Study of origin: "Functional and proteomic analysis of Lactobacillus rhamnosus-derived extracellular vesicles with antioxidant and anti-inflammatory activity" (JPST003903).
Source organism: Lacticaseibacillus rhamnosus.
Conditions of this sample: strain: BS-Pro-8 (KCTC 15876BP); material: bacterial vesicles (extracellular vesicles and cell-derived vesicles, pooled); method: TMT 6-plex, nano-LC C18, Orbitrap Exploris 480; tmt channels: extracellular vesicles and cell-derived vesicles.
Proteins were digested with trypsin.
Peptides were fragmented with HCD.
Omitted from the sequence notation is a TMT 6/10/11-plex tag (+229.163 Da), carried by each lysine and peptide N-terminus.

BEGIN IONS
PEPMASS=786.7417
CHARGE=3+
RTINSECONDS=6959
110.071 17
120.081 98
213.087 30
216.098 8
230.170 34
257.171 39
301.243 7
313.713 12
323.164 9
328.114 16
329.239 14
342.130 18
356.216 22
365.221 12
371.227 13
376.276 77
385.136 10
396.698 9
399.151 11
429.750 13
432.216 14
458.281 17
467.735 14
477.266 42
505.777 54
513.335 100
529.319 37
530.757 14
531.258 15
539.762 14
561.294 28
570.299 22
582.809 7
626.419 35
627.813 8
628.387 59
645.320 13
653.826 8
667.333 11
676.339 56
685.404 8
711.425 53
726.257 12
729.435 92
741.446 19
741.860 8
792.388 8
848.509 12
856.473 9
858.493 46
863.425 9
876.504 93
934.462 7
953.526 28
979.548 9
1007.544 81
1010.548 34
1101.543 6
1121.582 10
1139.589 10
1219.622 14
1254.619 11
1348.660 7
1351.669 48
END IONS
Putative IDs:
1) VEAVTFMPDEGPDDLHK, very strong
Monoisotopic mass: 2357.1979 Da; Precursor mass error: +2.3 ppm; Backbone bonds with an ion: 16 of 16; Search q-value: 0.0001; From protein: PTS system mannose-specific EIIAB component (manX, A0A0D6U8M1); Location: 30-46; Order not shown by the fragments: none
Peak assignments: 110.071 -> Imm-H; 120.081 -> Imm-F; 213.087 -> internal PD; 230.170 -> intact tag; 257.171 -> y2²⁺; 301.243 -> a1; 313.713 -> y3²⁺; 328.114 -> internal PDD; 329.239 -> b1; 342.130 -> internal PDE; 371.227 -> y4²⁺; 376.276 -> y1; 385.136 -> internal GPDD; 399.151 -> internal PDEG; 458.281 -> b2; 477.266 -> y6²⁺; 505.777 -> y7²⁺; 513.335 -> y2; 529.319 -> b3; 561.294 -> y8-H2O²⁺; 570.299 -> y8²⁺; 626.419 -> y3; 627.813 -> y9²⁺; 628.387 -> b4; 667.333 -> y10-H2O²⁺; 676.339 -> y10²⁺; 711.425 -> b5-H2O; 729.435 -> b5; 741.446 -> y4; 741.860 -> y11²⁺; 848.509 -> a6; 856.473 -> y5; 858.493 -> b6-H2O; 876.504 -> b6; 953.526 -> y6; 979.548 -> a7; 1007.544 -> b7; 1010.548 -> y7; 1121.582 -> y8-H2O; 1139.589 -> y8; 1219.622 -> b9; 1254.619 -> y9; 1348.660 -> b10; 1351.669 -> y10